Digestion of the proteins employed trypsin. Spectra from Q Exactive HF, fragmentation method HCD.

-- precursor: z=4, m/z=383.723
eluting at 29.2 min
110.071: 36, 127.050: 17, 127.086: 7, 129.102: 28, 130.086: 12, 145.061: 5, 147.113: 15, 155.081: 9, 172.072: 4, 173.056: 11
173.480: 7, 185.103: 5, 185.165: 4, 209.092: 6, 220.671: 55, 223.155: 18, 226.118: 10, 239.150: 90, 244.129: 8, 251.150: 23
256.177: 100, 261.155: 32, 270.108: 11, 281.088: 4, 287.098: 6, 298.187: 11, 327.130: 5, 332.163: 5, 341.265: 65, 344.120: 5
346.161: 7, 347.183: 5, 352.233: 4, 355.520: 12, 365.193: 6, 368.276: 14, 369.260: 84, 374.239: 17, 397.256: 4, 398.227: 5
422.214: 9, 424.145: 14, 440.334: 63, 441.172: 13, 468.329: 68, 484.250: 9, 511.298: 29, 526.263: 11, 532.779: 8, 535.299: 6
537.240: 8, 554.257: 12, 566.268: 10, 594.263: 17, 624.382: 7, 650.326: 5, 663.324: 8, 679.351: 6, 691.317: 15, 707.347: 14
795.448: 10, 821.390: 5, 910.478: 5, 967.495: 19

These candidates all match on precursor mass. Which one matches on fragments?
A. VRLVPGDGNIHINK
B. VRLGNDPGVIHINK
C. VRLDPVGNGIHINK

VRLVPGDGNIHINK, listed as A. How many b and y ions match? 15 for A, 7 for B and 9 for C.

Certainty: 0.99
Marked peaks: 147.113 [y1] | 261.155 [y2] | 374.239 [y3] | 511.298 [y4] | 624.382 [y5] | 795.448 [y7] | 398.227 [y7^2] | 910.478 [y8] | 967.495 [y9] | 484.250 [y9^2] | 532.779 [y10^2] | 355.520 [y10^3] | 256.177 [b2] | 369.260 [b3] | 468.329 [b4] | 129.102 [y1-H2O] | 130.086 [y1-NH3] | 244.129 [y2-NH3] | 239.150 [b2-NH3] | 352.233 [b3-NH3] | 341.265 [a3] | 440.334 [a4] | 127.086 [internal PG-CO] | 145.061 [internal GD-CO] | 155.081 [internal PG] | 172.072 [internal GN] | 173.056 [internal GD] | 223.155 [internal IH-CO] | 251.150 [internal IH] | 270.108 [internal PGD] | 287.098 [internal DGN] | 327.130 [internal PGDG] | 344.120 [internal GDGN] | 365.193 [internal NIH] | 422.214 [internal GNIH] | 441.172 [internal PGDGN] | 554.257 [internal PGDGNI] | 110.071 [imm H]